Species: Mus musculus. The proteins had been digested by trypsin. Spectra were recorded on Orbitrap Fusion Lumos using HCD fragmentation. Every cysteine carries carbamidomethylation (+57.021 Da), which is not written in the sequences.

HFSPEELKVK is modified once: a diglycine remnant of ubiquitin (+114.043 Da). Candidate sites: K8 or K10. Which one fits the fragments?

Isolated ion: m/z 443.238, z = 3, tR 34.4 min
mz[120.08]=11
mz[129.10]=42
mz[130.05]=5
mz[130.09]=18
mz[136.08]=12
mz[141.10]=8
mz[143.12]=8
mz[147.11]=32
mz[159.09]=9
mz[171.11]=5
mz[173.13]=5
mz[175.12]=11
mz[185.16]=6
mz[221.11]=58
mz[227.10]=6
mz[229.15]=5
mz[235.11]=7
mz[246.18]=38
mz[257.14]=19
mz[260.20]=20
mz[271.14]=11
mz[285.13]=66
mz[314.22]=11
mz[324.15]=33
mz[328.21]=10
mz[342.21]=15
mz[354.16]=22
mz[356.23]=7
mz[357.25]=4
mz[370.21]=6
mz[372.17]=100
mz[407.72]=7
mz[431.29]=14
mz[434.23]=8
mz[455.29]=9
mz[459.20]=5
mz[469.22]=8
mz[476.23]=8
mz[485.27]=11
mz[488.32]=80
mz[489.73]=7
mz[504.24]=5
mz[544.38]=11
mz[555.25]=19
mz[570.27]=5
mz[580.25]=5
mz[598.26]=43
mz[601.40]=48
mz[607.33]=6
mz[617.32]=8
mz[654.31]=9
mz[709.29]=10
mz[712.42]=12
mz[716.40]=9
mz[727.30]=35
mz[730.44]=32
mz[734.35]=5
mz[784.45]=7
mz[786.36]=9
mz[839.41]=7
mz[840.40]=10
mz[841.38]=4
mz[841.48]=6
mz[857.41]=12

A fit to y1+ at 147.11 and y2+ at 246.18 is obtained with K8 and not with K10. The modification is located at K8, i.e. HFSPEELK[GG]VK.

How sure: confident
Peak identities: 372.17 -> b3+ | 488.32 -> y3+ | 285.13 -> b2+ | 601.40 -> y4+ | 598.26 -> b5+ | 129.10 -> y1-H2O+ | 246.18 -> y2+ | 727.30 -> b6+ | 147.11 -> y1+ | 730.44 -> y5+ | 354.16 -> b3-H2O+ | 257.14 -> a2+ | 130.09 -> y1-NH3+ | 342.21 -> int K[GG]V | 120.08 -> imm(F) | 485.27 -> int ELK[GG] | 314.22 -> int K[GG]V-CO | 709.29 -> b6-H2O+ | 469.22 -> b4+ | 356.23 -> int LK[GG] | 235.11 -> b4++ | 227.10 -> int PE | 841.48 -> y6-H2O+ | 570.27 -> a5+ | 229.15 -> y2-NH3+ | 580.25 -> b5-H2O+